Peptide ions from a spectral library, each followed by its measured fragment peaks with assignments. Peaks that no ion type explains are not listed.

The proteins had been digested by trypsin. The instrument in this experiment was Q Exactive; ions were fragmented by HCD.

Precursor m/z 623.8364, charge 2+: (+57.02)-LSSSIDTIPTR
86.097   20 <immonium L/I>
143.118   100 <a1>
175.119   7 <y1>
230.150   13 <a2>
240.133   5 <b2-H2O>
258.144   11 <b2>
327.167   4 <b3-H2O>
373.219   15 <y3>
414.198   6 <b4-H2O>
587.351   9 <y5>
702.377   17 <y6>
815.465   8 <y7>
902.492   11 <y8>
989.526   35 <y9>
1076.552   23 <y10>
Match probability: 0.85

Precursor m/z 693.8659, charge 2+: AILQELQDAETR
101.071   26 <immonium Q>
157.133   61 <a2>
175.119   16 <y1>
185.128   78 <b2>
242.150   54 <internal LQ>
258.108   10 <internal QE>
276.166   26 <y2>
298.212   20 <b3>
371.192   24 <internal LQE>
405.208   11 <y3>
426.270   6 <b4>
476.246   27 <y4>
536.256   25 <y9-H2O++>
545.262   7 <y9++>
555.313   14 <b5>
591.273   40 <y5>
593.289   8 <y10-NH3++>
601.807   7 <y10++>
701.319   5 <y6-H2O>
702.308   8 <y6-NH3>
719.330   58 <y6>
832.414   67 <y7>
943.443   7 <y8-H2O>
944.432   5 <y8-NH3>
961.458   100 <y8>
1072.481   16 <y9-NH3>
1089.515   56 <y9>
1202.601   32 <y10>
Match probability: 0.99